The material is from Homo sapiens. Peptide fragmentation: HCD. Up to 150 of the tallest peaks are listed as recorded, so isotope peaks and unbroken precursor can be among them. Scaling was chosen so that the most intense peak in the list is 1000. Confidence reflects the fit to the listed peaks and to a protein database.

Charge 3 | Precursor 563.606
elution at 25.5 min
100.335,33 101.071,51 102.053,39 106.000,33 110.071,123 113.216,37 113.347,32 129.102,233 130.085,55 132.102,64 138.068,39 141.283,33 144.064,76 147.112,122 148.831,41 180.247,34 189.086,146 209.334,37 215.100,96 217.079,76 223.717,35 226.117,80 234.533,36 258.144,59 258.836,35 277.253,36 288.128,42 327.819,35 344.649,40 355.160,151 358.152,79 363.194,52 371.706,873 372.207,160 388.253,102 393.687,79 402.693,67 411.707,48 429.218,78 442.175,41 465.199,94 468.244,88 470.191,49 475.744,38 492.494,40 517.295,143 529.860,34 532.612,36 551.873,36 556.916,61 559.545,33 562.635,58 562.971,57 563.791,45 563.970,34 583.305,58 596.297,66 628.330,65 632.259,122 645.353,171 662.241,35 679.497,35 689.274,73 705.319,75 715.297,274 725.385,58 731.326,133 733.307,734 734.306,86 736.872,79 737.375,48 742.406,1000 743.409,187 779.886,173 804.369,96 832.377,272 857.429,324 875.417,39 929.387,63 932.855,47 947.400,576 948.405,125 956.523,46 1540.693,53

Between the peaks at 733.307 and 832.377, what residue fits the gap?
Delta = 99.070; match: valine (V) (residue mass 99.068).

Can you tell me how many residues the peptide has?
Its length is 15 residues.

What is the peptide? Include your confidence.
DTDRSGTVDPQELQK (confidence 0.99)

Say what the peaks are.
101.071 imm(Q), 102.053 imm(E), 129.102 y1-H2O, 130.085 y1-NH3, 147.112 y1, 189.086 a2, 215.100 internal VD, 217.079 b2, 226.117 internal PQ, 258.144 y2-NH3, 355.160 internal PQE, 358.152 b7-H2O^2, 363.194 y6-NH3^2, 371.706 y6^2, 372.207 y6^2 isotope, 388.253 y3, 429.218 y7^2, 465.199 b9-H2O^2, 468.244 internal PQEL, 517.295 y4, 596.297 internal PQELQ, 628.330 y5-NH3, 632.259 b6, 645.353 y5, 715.297 b7-H2O, 725.385 y6-NH3, 733.307 b7, 734.306 b7 isotope, 736.872 y13^2, 737.375 y13^2 isotope, 742.406 y6, 743.409 y6 isotope, 832.377 b8, 857.429 y7, 929.387 b9-H2O, 947.400 b9, 948.405 b9 isotope

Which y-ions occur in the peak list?
y1, y3, y4, y5, y6, y7 and y13.

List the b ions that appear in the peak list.
b2, b6, b7, b8 and b9.